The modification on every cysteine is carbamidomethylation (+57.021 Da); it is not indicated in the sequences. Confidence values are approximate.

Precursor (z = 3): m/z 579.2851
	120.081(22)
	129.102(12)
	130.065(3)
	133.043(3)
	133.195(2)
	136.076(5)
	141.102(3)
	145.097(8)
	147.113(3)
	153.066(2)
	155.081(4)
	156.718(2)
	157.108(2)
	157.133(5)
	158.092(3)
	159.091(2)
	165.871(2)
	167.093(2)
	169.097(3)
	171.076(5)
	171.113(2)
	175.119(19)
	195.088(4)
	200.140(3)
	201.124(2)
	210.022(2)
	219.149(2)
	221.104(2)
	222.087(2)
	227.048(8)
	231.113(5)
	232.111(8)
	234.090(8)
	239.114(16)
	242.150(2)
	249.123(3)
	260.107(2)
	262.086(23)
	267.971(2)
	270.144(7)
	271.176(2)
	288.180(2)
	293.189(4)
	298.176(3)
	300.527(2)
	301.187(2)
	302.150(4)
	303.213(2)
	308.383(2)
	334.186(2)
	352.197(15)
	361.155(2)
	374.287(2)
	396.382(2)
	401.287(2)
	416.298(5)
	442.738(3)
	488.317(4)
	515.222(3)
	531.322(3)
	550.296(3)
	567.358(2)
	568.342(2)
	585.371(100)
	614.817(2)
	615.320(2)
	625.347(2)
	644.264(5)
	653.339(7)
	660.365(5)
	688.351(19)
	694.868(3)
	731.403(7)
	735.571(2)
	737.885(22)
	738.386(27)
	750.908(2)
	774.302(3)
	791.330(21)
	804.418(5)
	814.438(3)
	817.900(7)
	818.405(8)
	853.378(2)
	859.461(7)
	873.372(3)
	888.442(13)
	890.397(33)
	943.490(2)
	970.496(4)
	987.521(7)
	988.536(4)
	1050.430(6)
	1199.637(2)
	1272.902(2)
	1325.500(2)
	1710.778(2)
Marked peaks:
175.119	y1
401.287	y3
488.317	y4
585.371	y5
293.189	y5^2
814.438	y7
943.490	y8
550.296	y9^2
614.817	y10^2
688.351	y11^2
737.885	y12^2
817.900	y13^2
262.086	b2
361.155	b3
157.108	y1-18
158.092	y1-17
271.176	y2-17
567.358	y5-18
568.342	y5-17
234.090	a2
201.124	internal SL
232.111	internal CV-28
260.107	internal CV
298.176	internal PSL
515.222	internal REND
120.081	F immonium
133.043	C(cam) immonium
615.320	y10^2 iso1
738.386	y12^2 iso1
818.405	y13^2 iso1
Call: TCVFERENDPSLLR
Reliability: confident
Bonds covered: 11 of 13
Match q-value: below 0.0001
Protein match: acetyl-CoA carboxylase (acaca, A0A8C4HG19)
Residues the ladder does not order: N8-D9

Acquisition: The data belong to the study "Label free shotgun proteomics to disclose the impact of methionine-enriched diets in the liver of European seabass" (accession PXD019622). The sample was prepared from Dicentrarchus labrax. Sample details: material: liver; time: 85 days of feeding. The peptides result from digestion with trypsin. Note that the instrument was Q Exactive.